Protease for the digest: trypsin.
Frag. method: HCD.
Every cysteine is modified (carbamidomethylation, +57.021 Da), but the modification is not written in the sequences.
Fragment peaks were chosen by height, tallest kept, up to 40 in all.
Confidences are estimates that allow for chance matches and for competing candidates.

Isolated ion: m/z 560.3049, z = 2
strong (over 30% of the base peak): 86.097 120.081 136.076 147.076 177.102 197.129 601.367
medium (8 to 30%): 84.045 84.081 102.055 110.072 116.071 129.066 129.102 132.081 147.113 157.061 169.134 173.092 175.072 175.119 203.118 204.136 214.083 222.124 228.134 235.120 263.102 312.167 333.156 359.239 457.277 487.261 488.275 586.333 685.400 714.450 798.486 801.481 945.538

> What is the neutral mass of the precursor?
Multiplying (m/z − 1.00728) by 2 gives a neutral mass of 1118.595 Da.

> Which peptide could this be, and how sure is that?
SSGSSLLEALR
Chance of being right: 99%
Other possibilities: n/a

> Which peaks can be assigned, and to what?
imm(L/I) (86.10) | y5 (601.37) | a2 (147.08) | y9 (945.54) | y1 (175.12) | b3-H2O (214.08) | b2 (175.07) | y7 (801.48) | imm(E) (102.06) | y6 (714.45) | y3 (359.24) | imm(E-H2O) (84.05) | b2-H2O (157.06)

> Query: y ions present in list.
y1, y3, y5, y6, y7 and y9.